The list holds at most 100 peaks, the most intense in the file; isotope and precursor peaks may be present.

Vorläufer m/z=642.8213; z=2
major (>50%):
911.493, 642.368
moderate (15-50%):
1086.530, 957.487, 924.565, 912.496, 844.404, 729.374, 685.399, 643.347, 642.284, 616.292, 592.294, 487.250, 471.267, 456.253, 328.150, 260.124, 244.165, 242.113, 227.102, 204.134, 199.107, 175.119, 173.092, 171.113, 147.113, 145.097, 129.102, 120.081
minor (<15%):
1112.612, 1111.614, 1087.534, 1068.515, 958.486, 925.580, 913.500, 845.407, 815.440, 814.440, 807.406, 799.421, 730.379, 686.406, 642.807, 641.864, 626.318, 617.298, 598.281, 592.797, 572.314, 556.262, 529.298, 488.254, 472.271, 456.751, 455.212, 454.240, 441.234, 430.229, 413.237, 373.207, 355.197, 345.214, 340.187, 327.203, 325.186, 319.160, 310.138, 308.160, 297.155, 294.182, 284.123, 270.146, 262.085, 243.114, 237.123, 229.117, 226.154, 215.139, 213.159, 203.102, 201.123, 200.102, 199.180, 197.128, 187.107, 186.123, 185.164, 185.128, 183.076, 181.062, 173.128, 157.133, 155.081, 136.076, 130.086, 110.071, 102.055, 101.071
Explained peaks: [(147.113, "y1"), (204.134, "y2"), (430.229, "y4"), (487.250, "y5"), (616.292, "y6"), (729.374, "y7"), (844.404, "y8"), (957.487, "y9"), (1086.530, "y10"), (592.294, "y11++"), (199.107, "b2"), (328.150, "b3"), (441.234, "b4"), (556.262, "b5"), (129.102, "y1-H2O"), (130.086, "y1-NH3"), (186.123, "y2-H2O"), (187.107, "y2-NH3"), (598.281, "y6-H2O"), (1068.515, "y10-H2O"), (310.138, "b3-H2O"), (171.113, "a2"), (413.237, "a4"), (284.123, "int. EGP"), (340.187, "int. PEL"), (455.212, "int. PELD"), (102.055, "E immonium"), (488.254, "y5 M+1"), (592.797, "y11++ M+1"), (617.298, "y6 M+1"), (730.379, "y7 M+1"), (845.407, "y8 M+1"), (958.486, "y9 M+1"), (1087.534, "y10 M+1")]
Potential peptides:
1. TPELDIEGPEGK (99%)
Chemical formula: C55H89N13O22; Calculated monoisotopic mass: 1283.6245 Da; Error: +2.7 ppm; Intensity explained: 35%; Backbone bonds with an ion: 10 of 11; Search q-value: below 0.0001; Protein: AHNAK nucleoprotein (ahnak, F1QZ50); Observed mass: 1283.628 Da; Residues whose order the peaks leave open: P9-E10
Further peaks fit a co-eluting peptide: TASLPELTPAQR [z=2] - b2 173.092, y1 175.119, b3 260.124, b4 373.207, y4 471.267, y5 572.314, y6 685.399, y7 814.440, y8 911.493, y10 1111.614

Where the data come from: Sampled organism(s): Danio rerio. Sample details: material: whole brain homogenate. The protein sample was treated with trypsin for digestion. The mass spectrometer was Q Exactive.